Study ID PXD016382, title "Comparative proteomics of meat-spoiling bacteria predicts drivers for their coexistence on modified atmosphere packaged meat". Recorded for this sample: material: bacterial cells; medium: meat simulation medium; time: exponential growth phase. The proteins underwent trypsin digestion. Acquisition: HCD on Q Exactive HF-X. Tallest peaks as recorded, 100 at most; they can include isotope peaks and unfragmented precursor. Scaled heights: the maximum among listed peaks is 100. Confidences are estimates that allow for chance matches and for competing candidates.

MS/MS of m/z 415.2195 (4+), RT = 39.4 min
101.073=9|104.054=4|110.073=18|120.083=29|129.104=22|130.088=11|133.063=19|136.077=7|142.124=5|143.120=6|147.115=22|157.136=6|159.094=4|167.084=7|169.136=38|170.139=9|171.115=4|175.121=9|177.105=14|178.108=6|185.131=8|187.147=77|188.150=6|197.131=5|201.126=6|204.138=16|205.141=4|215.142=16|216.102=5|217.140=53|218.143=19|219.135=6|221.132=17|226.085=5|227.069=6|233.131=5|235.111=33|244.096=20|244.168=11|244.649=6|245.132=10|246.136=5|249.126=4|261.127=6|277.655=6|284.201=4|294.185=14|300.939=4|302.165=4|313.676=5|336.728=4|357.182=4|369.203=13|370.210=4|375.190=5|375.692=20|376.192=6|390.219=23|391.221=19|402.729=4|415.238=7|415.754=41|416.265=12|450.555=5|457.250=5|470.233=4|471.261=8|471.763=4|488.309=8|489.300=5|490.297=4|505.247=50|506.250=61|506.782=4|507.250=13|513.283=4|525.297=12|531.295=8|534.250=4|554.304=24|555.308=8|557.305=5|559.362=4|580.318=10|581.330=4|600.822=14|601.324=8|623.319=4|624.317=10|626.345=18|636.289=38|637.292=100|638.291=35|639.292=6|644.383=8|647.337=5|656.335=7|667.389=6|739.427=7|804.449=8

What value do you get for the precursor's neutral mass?
1656.849 Da, i.e. (m/z − 1.00728) × 4.

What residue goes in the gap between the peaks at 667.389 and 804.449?
A gap of 137.060 fits histidine (H), residue mass 137.059.

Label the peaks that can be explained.
147.115 = y1 +K | 294.185 = y2 +F | 457.250 = y3 +Y | 554.304 = y4 +P | 277.655 = y4²⁺ | 667.389 = y5 +L | 804.449 = y6 +H | 402.729 = y6²⁺ | 471.261 = y7²⁺ +H | 506.782 = y8²⁺ +A | 557.305 = y9²⁺ +T | 600.822 = y10²⁺ +S | 215.142 = b2 +TI | 129.104 = y1-H2O | 130.088 = y1-NH3 | 656.335 = y11-NH3²⁺ | 197.131 = b2-H2O | 187.147 = a2 | 357.182 = int(IDQ) | 101.073 = immonium Q | 110.073 = immonium H | 120.083 = immonium F | 136.077 = immonium Y | 188.150 = a2+i | 471.763 = y7²⁺+i | 555.308 = y4+i | 601.324 = y10²⁺+i

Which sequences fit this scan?
1. TIDQSTAHHLPYFK, very high
Another precursor seems to contribute: DFNEITGVGHR/3 at m/z 415.54, with 175.121 = y1 | 369.203 = y3 | 525.297 = y5 | 626.345 = y6 | 739.427 = y7